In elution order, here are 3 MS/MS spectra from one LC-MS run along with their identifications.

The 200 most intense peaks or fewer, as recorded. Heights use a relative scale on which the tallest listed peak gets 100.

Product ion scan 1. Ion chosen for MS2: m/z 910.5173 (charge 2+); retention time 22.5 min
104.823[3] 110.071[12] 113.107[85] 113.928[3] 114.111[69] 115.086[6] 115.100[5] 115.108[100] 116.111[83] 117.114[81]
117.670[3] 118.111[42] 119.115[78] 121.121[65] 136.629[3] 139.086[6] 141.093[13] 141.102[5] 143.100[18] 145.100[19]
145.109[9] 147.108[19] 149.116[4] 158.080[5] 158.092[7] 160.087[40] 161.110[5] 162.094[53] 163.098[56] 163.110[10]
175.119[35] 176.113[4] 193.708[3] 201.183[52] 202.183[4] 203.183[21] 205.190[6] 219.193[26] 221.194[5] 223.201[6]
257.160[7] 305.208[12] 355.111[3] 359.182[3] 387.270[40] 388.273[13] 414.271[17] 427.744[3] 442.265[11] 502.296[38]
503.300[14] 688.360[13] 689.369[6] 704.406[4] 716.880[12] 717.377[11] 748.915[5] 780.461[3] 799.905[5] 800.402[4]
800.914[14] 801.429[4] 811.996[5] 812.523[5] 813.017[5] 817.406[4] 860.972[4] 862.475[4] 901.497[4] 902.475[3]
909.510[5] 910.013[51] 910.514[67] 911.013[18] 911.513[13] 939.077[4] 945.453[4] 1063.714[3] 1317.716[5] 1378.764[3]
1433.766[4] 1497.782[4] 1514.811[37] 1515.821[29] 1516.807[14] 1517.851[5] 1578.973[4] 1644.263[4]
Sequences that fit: {"(+304.21)-HK(+304.21)QEADDIVR with an M+1 precursor": "confident, 99%"}
Theoretical neutral mass: 1818.0209 Da
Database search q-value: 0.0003
Protein match: Laminin subunit gamma-1 (LAMC1, P11047)
Organism: Homo sapiens
Residues the ladder does not order: A5-D6, I8-V9
Assignments: 175.119 (y(1)); 387.270 (y(3)); 502.296 (y(4)); 688.360 (y(6)); 817.406 (y(7)); 945.453 (y(8)); 442.265 (b(1)); 1317.716 (b(6)); 716.880 (b(7)^2); 158.092 (y(1)-NH3); 257.160 (y(2)-NH3); 414.271 (a(1)); 901.497 (prec-NH3^2); 910.013 (prec^2); 110.071 (imm(H)); 113.107 (reporter ion); 114.111 (reporter ion); 115.108 (reporter ion); 116.111 (reporter ion); 117.114 (reporter ion); 118.111 (reporter ion); 119.115 (reporter ion); 121.121 (reporter ion); 388.273 (y(3)+i); 503.300 (y(4)+i); 689.369 (y(6)+i); 717.377 (b(7)^2+i); 910.514 (prec^2+i); 911.013 (prec^2+2i); 911.513 (prec^2+3i)

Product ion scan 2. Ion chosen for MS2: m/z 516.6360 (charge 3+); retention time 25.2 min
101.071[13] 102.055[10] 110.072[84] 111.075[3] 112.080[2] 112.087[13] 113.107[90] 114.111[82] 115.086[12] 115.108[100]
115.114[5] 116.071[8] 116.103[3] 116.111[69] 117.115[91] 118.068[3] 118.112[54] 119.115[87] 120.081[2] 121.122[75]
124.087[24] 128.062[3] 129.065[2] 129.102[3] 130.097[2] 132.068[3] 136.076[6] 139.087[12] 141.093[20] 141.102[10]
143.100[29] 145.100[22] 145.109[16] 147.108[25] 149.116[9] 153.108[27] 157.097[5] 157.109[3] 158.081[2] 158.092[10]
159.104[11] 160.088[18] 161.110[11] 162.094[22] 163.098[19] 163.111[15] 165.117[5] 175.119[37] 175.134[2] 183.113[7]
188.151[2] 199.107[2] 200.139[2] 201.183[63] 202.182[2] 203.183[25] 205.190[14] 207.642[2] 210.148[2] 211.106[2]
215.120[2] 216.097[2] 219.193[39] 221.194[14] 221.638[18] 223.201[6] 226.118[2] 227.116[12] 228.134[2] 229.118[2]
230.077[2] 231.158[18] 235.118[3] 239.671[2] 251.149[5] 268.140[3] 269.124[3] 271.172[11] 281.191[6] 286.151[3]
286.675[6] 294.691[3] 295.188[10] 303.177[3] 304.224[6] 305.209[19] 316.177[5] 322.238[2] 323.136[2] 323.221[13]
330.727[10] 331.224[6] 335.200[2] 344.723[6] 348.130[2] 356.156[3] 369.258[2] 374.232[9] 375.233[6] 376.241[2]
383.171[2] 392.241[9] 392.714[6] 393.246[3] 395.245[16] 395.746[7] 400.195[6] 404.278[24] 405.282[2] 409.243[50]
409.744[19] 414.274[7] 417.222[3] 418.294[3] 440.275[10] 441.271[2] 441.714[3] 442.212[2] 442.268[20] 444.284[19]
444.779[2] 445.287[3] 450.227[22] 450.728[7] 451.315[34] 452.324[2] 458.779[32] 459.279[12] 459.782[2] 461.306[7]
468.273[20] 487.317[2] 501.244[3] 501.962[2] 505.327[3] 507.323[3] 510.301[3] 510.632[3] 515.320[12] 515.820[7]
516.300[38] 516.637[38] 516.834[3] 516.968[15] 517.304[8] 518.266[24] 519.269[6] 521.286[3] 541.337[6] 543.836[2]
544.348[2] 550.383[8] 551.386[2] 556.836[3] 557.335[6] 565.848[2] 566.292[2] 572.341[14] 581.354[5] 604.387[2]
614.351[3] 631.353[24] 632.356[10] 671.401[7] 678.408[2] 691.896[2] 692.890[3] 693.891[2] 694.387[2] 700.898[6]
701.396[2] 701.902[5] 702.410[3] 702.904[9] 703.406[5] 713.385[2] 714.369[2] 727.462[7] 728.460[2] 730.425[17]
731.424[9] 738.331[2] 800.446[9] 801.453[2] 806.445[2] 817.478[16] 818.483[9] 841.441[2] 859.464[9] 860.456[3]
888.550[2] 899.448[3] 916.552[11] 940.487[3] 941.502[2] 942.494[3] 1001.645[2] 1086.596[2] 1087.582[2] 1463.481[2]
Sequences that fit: {"(+304.21)-RQVEVLTNQR with an M+1 precursor": "confident, 99%"}
Theoretical neutral mass: 1545.8894 Da
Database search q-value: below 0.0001
Protein match: Desmin (DES, P17661)
Organism: Homo sapiens
Residues the ladder does not order: none
Assignments: 175.119 (y(1)); 303.177 (y(2)); 417.222 (y(3)); 518.266 (y(4)); 631.353 (y(5)); 316.177 (y(5)^2); 730.425 (y(6)); 859.464 (y(7)); 1086.596 (y(9)); 461.306 (b(1)); 231.158 (b(1)^2); 295.188 (b(2)^2); 344.723 (b(3)^2); 817.478 (b(4)); 409.243 (b(4)^2); 916.552 (b(5)); 458.779 (b(5)^2); 565.848 (b(7)^2); 157.109 (y(1)-H2O); 158.092 (y(1)-NH3); 286.151 (y(2)-NH3); 400.195 (y(3)-NH3); 501.244 (y(4)-NH3); 713.385 (y(6)-NH3); 841.441 (y(7)-H2O); 572.341 (b(2)-NH3); 286.675 (b(2)-NH3^2); 671.401 (b(3)-NH3); 800.446 (b(4)-NH3); 556.836 (b(7)-H2O^2); 557.335 (b(7)-NH3^2); 614.351 (b(8)-NH3^2); 888.550 (a(5)); 510.301 (prec-H2O^3); 516.300 (prec^3); 441.271 (int. VEVL); 101.071 (imm(Q)); 102.055 (imm(E)); 112.087 (imm(R-NH3)); 113.107 (reporter ion); 114.111 (reporter ion); 115.108 (reporter ion); 115.114 (reporter ion); 116.103 (reporter ion); 116.111 (reporter ion); 117.115 (reporter ion); 118.112 (reporter ion); 119.115 (reporter ion); 121.122 (reporter ion); 409.744 (b(4)^2+i); 459.279 (b(5)^2+i); 459.782 (b(5)^2+2i); 510.632 (prec-H2O^3+i); 516.637 (prec^3+i); 516.968 (prec^3+2i); 517.304 (prec^3+3i); 519.269 (y(4)+i); 632.356 (y(5)+i); 731.424 (y(6)+i); 801.453 (b(4)-NH3+i); 818.483 (b(4)+i)

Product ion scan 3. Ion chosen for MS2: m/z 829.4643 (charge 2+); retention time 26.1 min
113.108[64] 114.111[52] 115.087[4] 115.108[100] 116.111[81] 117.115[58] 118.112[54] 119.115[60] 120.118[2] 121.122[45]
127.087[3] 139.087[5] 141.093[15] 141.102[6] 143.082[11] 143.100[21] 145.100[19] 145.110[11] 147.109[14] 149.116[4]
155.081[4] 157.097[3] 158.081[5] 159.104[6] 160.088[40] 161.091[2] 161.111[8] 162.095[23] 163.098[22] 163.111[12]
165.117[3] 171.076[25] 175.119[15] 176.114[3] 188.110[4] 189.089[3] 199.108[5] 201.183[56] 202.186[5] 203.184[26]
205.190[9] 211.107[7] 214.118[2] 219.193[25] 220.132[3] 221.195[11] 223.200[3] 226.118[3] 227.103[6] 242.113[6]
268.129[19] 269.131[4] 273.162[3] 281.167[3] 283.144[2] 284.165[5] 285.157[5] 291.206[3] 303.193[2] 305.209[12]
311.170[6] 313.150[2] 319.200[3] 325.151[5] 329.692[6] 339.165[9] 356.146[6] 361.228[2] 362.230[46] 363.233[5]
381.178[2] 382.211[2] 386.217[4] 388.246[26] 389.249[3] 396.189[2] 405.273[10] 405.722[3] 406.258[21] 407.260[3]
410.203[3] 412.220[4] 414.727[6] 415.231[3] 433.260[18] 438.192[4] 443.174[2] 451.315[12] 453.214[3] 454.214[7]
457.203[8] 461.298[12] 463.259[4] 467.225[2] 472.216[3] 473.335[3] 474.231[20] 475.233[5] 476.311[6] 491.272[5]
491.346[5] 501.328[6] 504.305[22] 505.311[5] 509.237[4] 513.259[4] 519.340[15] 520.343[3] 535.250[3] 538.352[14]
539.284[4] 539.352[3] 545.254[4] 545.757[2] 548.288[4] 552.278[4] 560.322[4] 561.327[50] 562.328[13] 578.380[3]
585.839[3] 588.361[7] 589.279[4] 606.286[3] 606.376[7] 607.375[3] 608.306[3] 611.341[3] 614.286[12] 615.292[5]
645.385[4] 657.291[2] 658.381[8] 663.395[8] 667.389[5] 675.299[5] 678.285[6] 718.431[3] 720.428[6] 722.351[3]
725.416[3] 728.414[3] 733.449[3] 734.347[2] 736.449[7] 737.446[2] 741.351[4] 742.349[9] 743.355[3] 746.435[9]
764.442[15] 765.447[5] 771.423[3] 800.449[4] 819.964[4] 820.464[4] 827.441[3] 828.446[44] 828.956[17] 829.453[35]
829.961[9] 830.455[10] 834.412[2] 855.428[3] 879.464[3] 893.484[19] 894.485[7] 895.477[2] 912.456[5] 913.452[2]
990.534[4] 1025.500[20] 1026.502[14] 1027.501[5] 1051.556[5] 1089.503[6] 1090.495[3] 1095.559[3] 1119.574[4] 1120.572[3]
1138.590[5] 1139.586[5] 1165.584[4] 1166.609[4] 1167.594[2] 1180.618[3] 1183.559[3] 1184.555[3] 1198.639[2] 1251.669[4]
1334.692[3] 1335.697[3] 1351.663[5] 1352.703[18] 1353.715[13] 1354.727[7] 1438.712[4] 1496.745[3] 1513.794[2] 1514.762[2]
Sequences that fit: {"(+304.21)-TLSGTPEESK(+304.21) with an M+1 precursor": "confident, 99%"}
Theoretical neutral mass: 1655.9191 Da
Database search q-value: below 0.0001
Protein match: Isoform 4 of Collagen alpha-3(VI) chain (COL6A3, P12111-4)
Organism: Homo sapiens
Residues the ladder does not order: P6-E7
Assignments: 451.315 (y(1)); 538.352 (y(2)); 667.389 (y(3)); 893.484 (y(5)); 1051.556 (y(7)); 1138.590 (y(8)); 1251.669 (y(9)); 406.258 (b(1)); 519.340 (b(2)); 606.376 (b(3)); 663.395 (b(4)); 764.442 (b(5)); 990.534 (b(7)); 1119.574 (b(8)); 501.328 (b(2)-H2O); 588.361 (b(3)-H2O); 645.385 (b(4)-H2O); 746.435 (b(5)-H2O); 491.346 (a(2)); 578.380 (a(3)); 736.449 (a(5)); 819.964 (prec-H2O^2); 305.209 (tag ion); 113.108 (reporter ion); 114.111 (reporter ion); 115.108 (reporter ion); 116.111 (reporter ion); 117.115 (reporter ion); 118.112 (reporter ion); 119.115 (reporter ion); 120.118 (reporter ion); 121.122 (reporter ion); 407.260 (b(1)+i); 520.343 (b(2)+i); 539.352 (y(2)+i); 607.375 (b(3)+i); 737.446 (a(5)+i); 765.447 (b(5)+i); 820.464 (prec-H2O^2+i); 894.485 (y(5)+i); 1120.572 (b(8)+i); 1139.586 (y(8)+i)

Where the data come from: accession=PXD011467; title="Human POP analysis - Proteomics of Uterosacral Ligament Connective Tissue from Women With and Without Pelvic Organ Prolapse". Derived from Homo sapiens. Experimental condition: material: uterosacral ligament connective tissue. The digestion used trypsin. MS/MS acquired on Q Exactive.